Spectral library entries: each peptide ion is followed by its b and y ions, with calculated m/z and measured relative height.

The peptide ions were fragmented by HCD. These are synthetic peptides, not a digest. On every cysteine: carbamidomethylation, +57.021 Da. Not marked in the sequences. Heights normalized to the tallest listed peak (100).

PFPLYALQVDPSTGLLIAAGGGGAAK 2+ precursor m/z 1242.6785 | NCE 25
147.113	3	y1
245.128	9	b2
342.181	6	b3
346.208	5	y4
403.230	4	y5
455.265	19	b4
460.251	6	y6
517.273	21	y7
588.310	20	y8
618.329	21	b5
659.347	38	y9
689.366	37	b6
772.431	13	y10
802.450	41	b7
885.515	10	y11
930.508	42	b8
998.599	3	y12
1029.577	55	b9
1055.621	10	y13
1120.618	47	y24^2+
1144.604	61	b10
1156.668	11	y14
1194.152	6	y25^2+
1328.688	7	b12
1340.753	100	y16
1455.780	71	y17
1554.849	32	y18
1682.907	25	y19
1826.010	6	b17
1867.028	10	y21

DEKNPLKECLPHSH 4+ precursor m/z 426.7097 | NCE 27
156.077	75	y1
187.090	3	b3^2+
239.114	32	y4^2+
243.109	39	y2
244.111	4	b4^2+
245.077	15	b2
292.637	4	b5^2+
336.496	5	y8^3+
373.172	17	b3
374.190	2	y9^3+
375.671	5	y6^2+
380.168	24	y3
406.541	28	y10^3+
440.193	10	y7^2+
444.556	7	y11^3+
477.220	99	y4
477.748	6	b8^2+
487.215	36	b4
487.254	36	y12^3+
504.240	100	y8^2+
530.268	10	y13^3+
557.763	23	b9^2+
560.782	8	y9^2+
584.267	25	b5
590.305	8	y5
609.308	28	y10^2+
614.306	4	b10^2+
666.330	11	y11^2+
697.352	11	b6
750.335	9	y6
879.378	7	y7

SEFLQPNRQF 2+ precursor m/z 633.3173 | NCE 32
166.086	2	y1
217.082	38	b2
294.145	1	y2
331.174	1	y5^2+
364.150	40	b3
395.204	1	y6^2+
450.246	3	y3
477.234	7	b4
486.749	1	b8^2+
525.280	1	y8^2+
550.778	1	b9^2+
564.289	2	y4
605.293	1	b5
661.342	100	y5
789.400	24	y6
902.484	14	y7
972.490	1	b8
1049.553	8	y8
1100.548	1	b9

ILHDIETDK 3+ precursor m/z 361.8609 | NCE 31
147.113	98	y1
240.134	30	b4^2+
262.140	23	y2
363.187	36	y3
429.204	100	y7^2+
479.261	31	b4
485.746	32	y8^2+
492.230	17	y4
605.314	13	y5
720.341	42	y6
857.400	9	y7

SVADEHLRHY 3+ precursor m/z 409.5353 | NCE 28
182.081	11	y1
187.108	9	b2
258.145	1	b3
319.140	4	y2
320.140	1	b6^2+
363.196	8	y5^2+
427.717	15	y6^2+
475.241	7	y3
485.230	10	y7^2+
520.749	100	y8^2+
570.283	6	y9^2+
588.325	9	y4
725.384	4	y5
854.427	2	y6
969.454	1	y7

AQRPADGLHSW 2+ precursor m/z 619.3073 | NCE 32
200.103	4	b2
205.097	13	y1
292.129	20	y2
356.204	12	b3
429.188	13	y3
473.746	41	b9^2+
517.262	38	b10^2+
599.294	6	y5
639.321	28	b6
696.342	14	b7
809.426	100	b8
882.410	6	y8
946.485	17	b9
1033.517	2	b10

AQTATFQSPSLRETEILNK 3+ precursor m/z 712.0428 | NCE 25
147.113	4	y1
200.103	35	b2
261.156	6	y2
301.151	12	b3
372.188	4	b4
374.240	2	y3
473.235	3	b5
487.324	2	y4
650.367	5	y11^2+
693.883	14	y12^2+
757.912	18	y13^2+
824.402	3	b15^2+
831.446	25	y14^2+
835.394	3	b8
881.970	48	y15^2+
917.489	40	y16^2+
968.013	100	y17^2+

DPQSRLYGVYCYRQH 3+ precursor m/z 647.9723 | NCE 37
156.077	88	y1
213.087	9	b2
284.135	6	y2
292.643	9	b5^2+
302.154	5	y4^2+
341.146	5	b3
349.185	4	b6^2+
382.169	21	y5^2+
428.178	1	b4
430.717	2	b7^2+
440.236	18	y3
459.227	9	b8^2+
463.701	33	y6^2+
508.762	3	b9^2+
513.235	4	y7^2+
541.745	4	y8^2+
584.279	17	b5
590.293	2	b10^2+
603.300	61	y4
623.277	2	y9^2+
697.363	12	b6
757.870	5	y11^2+
763.330	100	y5
801.386	40	y12^2+
829.891	4	b13^2+
860.426	5	b7
865.415	41	y13^2+
913.941	3	y14^2+
917.448	46	b8
926.394	84	y6
1016.516	18	b9
1025.462	6	y7
1082.484	16	y8
1179.579	2	b10
1245.547	3	y9

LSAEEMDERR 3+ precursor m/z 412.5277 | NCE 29
166.114	2	y2^2+
175.119	9	y1
201.123	6	b2
230.635	14	y3^2+
288.148	1	y4^2+
331.220	6	y2
353.669	8	y5^2+
418.190	10	y6^2+
460.263	5	y3
482.711	10	y7^2+
518.230	52	y8^2+
561.746	100	y9^2+
575.290	1	y4
706.330	1	y5
835.373	1	y6